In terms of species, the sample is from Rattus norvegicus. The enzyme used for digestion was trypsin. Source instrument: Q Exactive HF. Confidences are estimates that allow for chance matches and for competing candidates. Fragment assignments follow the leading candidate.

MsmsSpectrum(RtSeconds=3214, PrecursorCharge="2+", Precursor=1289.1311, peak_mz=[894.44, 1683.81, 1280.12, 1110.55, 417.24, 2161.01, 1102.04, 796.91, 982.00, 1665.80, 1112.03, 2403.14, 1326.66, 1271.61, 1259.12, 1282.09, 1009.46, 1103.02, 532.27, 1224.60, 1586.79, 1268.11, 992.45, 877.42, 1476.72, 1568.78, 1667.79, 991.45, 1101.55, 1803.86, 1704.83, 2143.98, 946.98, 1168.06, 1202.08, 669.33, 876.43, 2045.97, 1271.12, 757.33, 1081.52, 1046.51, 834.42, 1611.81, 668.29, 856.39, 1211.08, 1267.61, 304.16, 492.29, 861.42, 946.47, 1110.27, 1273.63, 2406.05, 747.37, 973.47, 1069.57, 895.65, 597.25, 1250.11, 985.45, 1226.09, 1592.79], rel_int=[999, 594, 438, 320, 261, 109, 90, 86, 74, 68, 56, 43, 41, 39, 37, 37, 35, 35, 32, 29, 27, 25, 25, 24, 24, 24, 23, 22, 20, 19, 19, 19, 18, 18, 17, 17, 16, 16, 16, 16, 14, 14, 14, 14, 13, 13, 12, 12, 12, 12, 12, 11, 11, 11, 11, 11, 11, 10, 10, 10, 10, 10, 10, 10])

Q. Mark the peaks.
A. 304.16 y2 +ER | 417.24 y3 +L | 532.27 y4 +D | 669.33 y5 +H | 894.44 y7 +PQ | 1009.46 y8 +D | 747.37 y12^2 | 1592.79 y13 +V | 796.91 y13^2 | 861.42 y14^2 +E | 946.47 y16^2 +AV | 982.00 y17^2 +A | 1046.51 y18^2 +E | 1110.55 y19^2 +Q | 1168.06 y20^2 +D | 1224.60 y21^2 +I | 757.33 b7 | 856.39 b8 +V | 985.45 b9 +E | 1568.78 b14 | 1683.81 b15 +D | 2045.97 b18 +PQH | 2161.01 b19 +D | 2403.14 b21 +LE | 1202.08 b21^2 | 876.43 y7-H2O | 877.42 y7-NH3 | 991.45 y8-H2O | 992.45 y8-NH3 | 1476.72 y12-NH3 | 1704.83 y14-NH3 | 973.47 y17-NH3^2 | 1101.55 y19-H2O^2 | 1102.04 y19-NH3^2 | 597.25 b5-H2O | 668.29 b6-H2O | 1665.80 b15-H2O | 2143.98 b19-NH3 | 1280.12 precursor-H2O^2 | 946.98 y16^2 13C

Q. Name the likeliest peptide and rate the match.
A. EIDQEAAVEVSQLRDPQHDLER
Certainty: 0.99
Competing matches: -

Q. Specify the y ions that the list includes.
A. y2, y3, y4, y5, y7, y8, y12, y13, y14, y16, y17, y18, y19, y20 and y21.

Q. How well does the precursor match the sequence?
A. A theoretical m/z of 1289.1306 puts the error at +0.4 ppm.

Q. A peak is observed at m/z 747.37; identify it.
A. The peak at m/z 747.37 is the ion y12^2, which here means the last 12 residues (SQLRDPQHDLER), charge 2+.

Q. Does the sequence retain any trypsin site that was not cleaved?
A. Yes; the enzyme missed 1, after R14.